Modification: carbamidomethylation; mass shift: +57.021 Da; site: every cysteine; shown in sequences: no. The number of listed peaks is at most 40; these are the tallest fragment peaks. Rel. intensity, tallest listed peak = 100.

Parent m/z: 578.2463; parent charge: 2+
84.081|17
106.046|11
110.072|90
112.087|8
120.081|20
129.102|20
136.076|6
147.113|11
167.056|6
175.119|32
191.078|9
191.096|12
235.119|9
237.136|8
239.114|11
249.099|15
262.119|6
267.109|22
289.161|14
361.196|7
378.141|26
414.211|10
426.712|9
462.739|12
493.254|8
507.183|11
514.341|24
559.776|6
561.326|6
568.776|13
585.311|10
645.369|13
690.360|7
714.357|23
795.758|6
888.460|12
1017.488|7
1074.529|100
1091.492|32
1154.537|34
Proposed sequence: (pyro)-QEHEM(ox)VNNR, probability 0.99
Formula: C45H70N16O18S; Calculated mass: 1154.4775 Da; Intensity explained: 31%; Bonds covered: 4 of 8; Order not fixed by the main ion series: Q1-H3, M5-N7
Matched peaks:
110.072	imm(H)
175.119	y1
378.141	b3
714.357	y6-CH4SO
289.161	y2
507.183	b4
585.311	y5-CH4SO
112.087	imm(R-NH3)

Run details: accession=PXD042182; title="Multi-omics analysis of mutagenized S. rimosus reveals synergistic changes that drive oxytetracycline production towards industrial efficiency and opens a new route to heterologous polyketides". Derived from Streptomyces rimosus subsp. rimosus. Sample conditions: material: cells. Digestion was done with trypsin. Instrument = Q Exactive HF. Peaks come from MaxQuant's processed lists, in which most multiply charged fragments are given as 1+.